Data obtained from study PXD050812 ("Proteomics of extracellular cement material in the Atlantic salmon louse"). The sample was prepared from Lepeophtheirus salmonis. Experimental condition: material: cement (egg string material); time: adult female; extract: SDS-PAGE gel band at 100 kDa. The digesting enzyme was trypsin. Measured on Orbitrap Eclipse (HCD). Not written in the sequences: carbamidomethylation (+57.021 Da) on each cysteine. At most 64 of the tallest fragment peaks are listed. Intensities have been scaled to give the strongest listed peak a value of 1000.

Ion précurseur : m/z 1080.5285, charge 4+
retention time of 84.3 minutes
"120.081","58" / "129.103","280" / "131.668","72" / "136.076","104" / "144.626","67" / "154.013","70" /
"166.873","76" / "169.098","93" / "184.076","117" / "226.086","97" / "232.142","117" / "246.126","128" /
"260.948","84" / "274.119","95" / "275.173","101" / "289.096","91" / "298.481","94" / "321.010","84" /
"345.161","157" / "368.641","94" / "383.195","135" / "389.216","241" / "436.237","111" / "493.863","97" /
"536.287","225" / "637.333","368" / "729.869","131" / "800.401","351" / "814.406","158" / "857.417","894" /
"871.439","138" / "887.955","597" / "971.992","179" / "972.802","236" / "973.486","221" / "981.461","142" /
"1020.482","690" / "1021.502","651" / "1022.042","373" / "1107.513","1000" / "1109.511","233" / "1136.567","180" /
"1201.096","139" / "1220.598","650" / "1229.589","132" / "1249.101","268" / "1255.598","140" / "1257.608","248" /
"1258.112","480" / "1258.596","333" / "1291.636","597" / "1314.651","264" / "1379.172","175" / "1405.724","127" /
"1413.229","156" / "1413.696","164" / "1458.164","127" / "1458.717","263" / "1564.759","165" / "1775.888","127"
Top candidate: STKPPQFIRPDFCSLPAVDNEGGIQCLALSYGYTFNGAK
ID confidence: good, 90%
Lower-ranked matches: n/a
Calculated monoisotopic mass: 4318.0827 Da; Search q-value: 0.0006; Observed mass: 4318.085 Da
Fragment ions:
m/z 1107.513: y10
m/z 857.417: y8
m/z 1020.482: y9
m/z 1220.598: y11
m/z 887.955: b15 2+
m/z 1291.636: y12
m/z 1258.112: b23 2+ isotope
m/z 637.333: y6
m/z 800.401: y7
m/z 129.103: y1-H2O
m/z 1249.101: b23-NH3 2+
m/z 1257.608: b23 2+
m/z 389.216: y4
m/z 536.287: y5
m/z 971.992: b17 2+
m/z 1564.759: y14
m/z 345.161: CLA internal
m/z 383.195: PAVD internal
m/z 136.076: immonium Y
m/z 275.173: y3
m/z 169.098: PA internal
m/z 289.096: QC internal
m/z 120.081: immonium F